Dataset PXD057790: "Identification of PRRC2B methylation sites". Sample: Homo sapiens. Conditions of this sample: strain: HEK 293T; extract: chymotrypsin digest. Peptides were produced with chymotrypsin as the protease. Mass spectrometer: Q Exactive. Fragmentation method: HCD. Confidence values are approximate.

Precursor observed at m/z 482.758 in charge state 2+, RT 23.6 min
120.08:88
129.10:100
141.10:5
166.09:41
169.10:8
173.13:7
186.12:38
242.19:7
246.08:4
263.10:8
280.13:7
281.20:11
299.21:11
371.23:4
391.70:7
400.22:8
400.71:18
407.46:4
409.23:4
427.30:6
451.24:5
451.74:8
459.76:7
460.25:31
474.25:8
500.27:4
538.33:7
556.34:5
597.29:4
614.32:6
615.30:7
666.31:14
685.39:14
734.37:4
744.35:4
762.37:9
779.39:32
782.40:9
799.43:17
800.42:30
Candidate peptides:
#1 GKLKEENF, probability 0.70
#2 GKIKEENF, probability 0.30
Peak labels, assuming the first:
120.08  immonium F
166.09  y1
186.12  b2
779.39  y6
799.43  b7
666.31  y5
685.39  b6
299.21  b3
281.20  b3-H2O
762.37  y6-NH3
782.40  b7-NH3
400.22  b7^2
263.10  y2-NH3
169.10  b2-NH3
474.25  p-NH3^2
242.19  internal-KL
280.13  y2
538.33  b5-H2O
391.70  b7-NH3^2
427.30  b4
556.34  b5
500.27  internal-LKEE
371.23  internal-LKE